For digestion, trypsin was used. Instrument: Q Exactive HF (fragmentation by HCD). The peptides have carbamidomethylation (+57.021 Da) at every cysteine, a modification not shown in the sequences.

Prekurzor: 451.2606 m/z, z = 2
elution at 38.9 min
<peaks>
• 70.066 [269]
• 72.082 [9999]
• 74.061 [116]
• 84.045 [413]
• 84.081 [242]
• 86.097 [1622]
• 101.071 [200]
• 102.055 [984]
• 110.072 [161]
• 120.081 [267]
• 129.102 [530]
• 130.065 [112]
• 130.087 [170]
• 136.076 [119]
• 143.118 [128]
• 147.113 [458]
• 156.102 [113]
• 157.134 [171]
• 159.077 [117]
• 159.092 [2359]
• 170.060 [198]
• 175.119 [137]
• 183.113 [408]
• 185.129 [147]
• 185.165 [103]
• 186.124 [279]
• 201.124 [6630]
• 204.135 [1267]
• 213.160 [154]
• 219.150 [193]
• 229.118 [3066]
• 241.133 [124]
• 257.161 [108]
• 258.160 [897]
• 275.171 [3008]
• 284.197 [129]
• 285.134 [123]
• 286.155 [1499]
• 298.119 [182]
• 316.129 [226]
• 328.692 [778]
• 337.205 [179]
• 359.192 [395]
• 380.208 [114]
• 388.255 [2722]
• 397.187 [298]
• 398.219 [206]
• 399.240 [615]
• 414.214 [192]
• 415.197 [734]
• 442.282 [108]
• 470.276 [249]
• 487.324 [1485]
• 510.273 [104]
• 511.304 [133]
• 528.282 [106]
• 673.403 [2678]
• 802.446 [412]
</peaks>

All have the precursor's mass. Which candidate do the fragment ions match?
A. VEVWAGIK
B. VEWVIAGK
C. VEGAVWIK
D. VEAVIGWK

B: VEWVIAGK.

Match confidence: almost certain, 99%
Annotated peaks: [(72.082, "imm. V"), (84.045, "imm. E-18"), (84.081, "imm. K-17"), (86.097, "imm. L/I"), (102.055, "imm. E"), (129.102, "y1-18"), (130.087, "y1-17"), (147.113, "y1"), (157.134, "internal-IA-28"), (159.092, "imm. W"), (185.129, "internal-IA"), (185.165, "internal-VI-28"), (186.124, "y2-18"), (201.124, "a2"), (204.135, "y2"), (213.160, "internal-VI"), (229.118, "b2"), (257.161, "y3-18"), (258.160, "internal-WV-28"), (275.171, "y3"), (284.197, "internal-VIA"), (286.155, "internal-WV"), (298.119, "internal-EW-18"), (316.129, "internal-EW"), (328.692, "y6-17^2"), (337.205, "y6^2"), (388.255, "y4"), (397.187, "b3-18"), (399.240, "internal-WVI"), (415.197, "b3"), (470.276, "internal-WVIA"), (487.324, "y5"), (528.282, "internal-EWVI"), (673.403, "y6"), (802.446, "y7")]